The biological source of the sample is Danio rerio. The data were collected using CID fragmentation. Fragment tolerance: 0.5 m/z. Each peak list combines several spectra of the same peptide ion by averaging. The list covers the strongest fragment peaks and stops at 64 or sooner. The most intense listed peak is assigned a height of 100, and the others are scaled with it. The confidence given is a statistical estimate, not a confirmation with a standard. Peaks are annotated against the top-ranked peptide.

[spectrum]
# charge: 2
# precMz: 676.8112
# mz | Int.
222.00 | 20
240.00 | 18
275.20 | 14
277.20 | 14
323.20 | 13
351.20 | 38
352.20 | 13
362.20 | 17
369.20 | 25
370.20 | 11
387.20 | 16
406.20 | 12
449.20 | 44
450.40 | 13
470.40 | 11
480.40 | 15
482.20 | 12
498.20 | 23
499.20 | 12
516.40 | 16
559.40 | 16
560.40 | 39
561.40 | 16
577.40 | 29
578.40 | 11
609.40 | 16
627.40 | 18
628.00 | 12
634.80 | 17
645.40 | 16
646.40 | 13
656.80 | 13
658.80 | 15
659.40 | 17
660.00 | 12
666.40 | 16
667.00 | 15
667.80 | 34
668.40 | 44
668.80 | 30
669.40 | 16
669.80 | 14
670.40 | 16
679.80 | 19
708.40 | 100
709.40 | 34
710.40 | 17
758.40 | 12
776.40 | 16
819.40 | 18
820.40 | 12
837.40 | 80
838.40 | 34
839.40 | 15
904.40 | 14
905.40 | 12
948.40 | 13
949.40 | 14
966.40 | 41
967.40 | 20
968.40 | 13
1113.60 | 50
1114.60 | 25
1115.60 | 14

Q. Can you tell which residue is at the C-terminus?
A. Lysine, i.e. K.

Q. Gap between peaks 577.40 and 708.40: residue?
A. Delta = 131.00; match: methionine (M) (residue mass 131.04).

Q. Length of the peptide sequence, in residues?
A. 12 residues.

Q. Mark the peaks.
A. 708.40 -> y(7) | 837.40 -> y(8) | 1113.60 -> y(10) | 449.20 -> y(5) | 966.40 -> y(9) | 709.40 -> y(7) M+1 | 667.80 -> prec-H2O^2+ | 838.40 -> y(8) M+1 | 577.40 -> y(6) | 1114.60 -> y(10) M+1 | 369.20 -> b(3)-H2O | 498.20 -> b(4)-H2O | 967.40 -> y(9) M+1 | 222.00 -> b(2)-H2O | 819.40 -> y(8)-H2O | 240.00 -> b(2) | 627.40 -> b(5)-H2O | 362.20 -> y(4) | 645.40 -> b(5) | 516.40 -> b(4) | 776.40 -> b(6) | 387.20 -> b(3) | 949.40 -> y(9)-NH3 | 904.40 -> b(7) | 275.20 -> y(3) | 450.40 -> y(5) M+1 | 948.40 -> y(9)-H2O | 758.40 -> b(6)-H2O | 820.40 -> y(8)-H2O M+1 | 578.40 -> y(6) M+1

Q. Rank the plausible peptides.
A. Q[Gln->pyro-Glu]KFEEMQSSAGK (confidence 99%)

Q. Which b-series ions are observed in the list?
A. b2, b3, b4, b5, b6 and b7.

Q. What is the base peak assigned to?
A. Identity of m/z 708.40: y(7) - the last 7 residues (MQSSAGK), charge 1+.

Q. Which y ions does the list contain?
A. y3, y4, y5, y6, y7, y8, y9 and y10.